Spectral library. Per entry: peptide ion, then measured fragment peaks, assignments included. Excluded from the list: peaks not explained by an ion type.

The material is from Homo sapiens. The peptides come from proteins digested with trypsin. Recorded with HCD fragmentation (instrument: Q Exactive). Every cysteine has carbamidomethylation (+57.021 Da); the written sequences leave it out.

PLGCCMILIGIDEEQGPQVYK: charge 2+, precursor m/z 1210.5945
* 183.150 (rel. 9) a2
* 310.178 (rel. 10) y2
* 428.199 (rel. 13) b4
* 588.230 (rel. 9) b5
* 634.363 (rel. 13) y5
* 719.271 (rel. 30) b6
* 804.360 (rel. 14) a7
* 819.448 (rel. 7) y7
* 832.357 (rel. 47) b7
* 917.449 (rel. 10) a8
* 945.441 (rel. 46) b8
* 948.481 (rel. 8) y8
* 1058.527 (rel. 26) b9
* 1077.529 (rel. 12) y9
* 1305.640 (rel. 10) y11
* 1362.665 (rel. 100) y12
* 1475.750 (rel. 43) y13
* 1588.833 (rel. 46) y14
* 1701.927 (rel. 14) y15
P(correct): 0.99

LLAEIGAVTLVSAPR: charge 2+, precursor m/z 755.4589
* 173.130 (rel. 10) internal VT-CO
* 199.182 (rel. 28) a2
* 201.088 (rel. 14) internal AE
* 201.125 (rel. 12) internal VT
* 227.177 (rel. 29) b2
* 258.147 (rel. 10) internal VSA
* 272.174 (rel. 9) y2
* 298.212 (rel. 19) b3
* 399.262 (rel. 10) a4
* 427.259 (rel. 29) b4
* 430.242 (rel. 11) y4
* 529.309 (rel. 10) y5
* 743.445 (rel. 34) y7
* 842.517 (rel. 22) y8
* 913.552 (rel. 17) y9
* 970.574 (rel. 100) y10
* 1083.660 (rel. 36) y11
* 1212.701 (rel. 14) y12
* 1283.739 (rel. 24) y13
P(correct): 0.99